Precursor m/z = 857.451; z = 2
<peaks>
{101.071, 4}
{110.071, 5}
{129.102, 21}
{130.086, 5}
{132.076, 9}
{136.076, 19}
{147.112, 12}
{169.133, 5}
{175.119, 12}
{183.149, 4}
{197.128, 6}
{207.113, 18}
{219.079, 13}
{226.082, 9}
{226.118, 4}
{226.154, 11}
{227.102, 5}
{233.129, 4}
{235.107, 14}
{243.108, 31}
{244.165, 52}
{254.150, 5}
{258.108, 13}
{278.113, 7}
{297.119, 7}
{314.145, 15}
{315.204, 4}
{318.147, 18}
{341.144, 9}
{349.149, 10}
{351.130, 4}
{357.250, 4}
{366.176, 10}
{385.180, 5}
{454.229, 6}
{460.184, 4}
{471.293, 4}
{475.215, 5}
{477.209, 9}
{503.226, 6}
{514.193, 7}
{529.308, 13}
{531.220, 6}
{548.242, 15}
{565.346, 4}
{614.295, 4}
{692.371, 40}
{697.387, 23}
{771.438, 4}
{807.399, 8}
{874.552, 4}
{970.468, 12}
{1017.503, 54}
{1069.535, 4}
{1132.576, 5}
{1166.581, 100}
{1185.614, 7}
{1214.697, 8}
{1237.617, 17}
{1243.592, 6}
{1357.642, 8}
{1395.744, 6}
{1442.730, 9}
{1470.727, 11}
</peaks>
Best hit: IRAESTIMDPENLPK
Confidence: 90%
Modifications: none
Chemical formula: C73H124N20O25S
Calculated monoisotopic mass: 1712.8767 Da
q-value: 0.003
Observed mass: 1712.887 Da
Fragment annotation: y1 +K 147.112, y2 +P 244.165, y3 +L 357.250, y4 +N 471.293, y6 +PE 697.387, b7 771.438, b9 +MD 1017.503, b11 +PE 1243.592, b12 +N 1357.642, b13 +L 1470.727, y1-H2O 129.102, y1-NH3 130.086, y2-H2O 226.154, y11-NH3^2 614.295, a13 1442.730, int. PEN 341.144, int. PENL 454.229

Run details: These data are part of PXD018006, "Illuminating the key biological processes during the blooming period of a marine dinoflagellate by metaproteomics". The sample was obtained from Prorocentrum donghaiense. Recorded for this sample: material: cells (field phytoplankton); setting: coastal sea, dinoflagellate bloom area; extract: tryptic peptides, high-pH reversed-phase fraction. Protease used: trypsin. Recorded with HCD fragmentation (instrument: Q Exactive HF).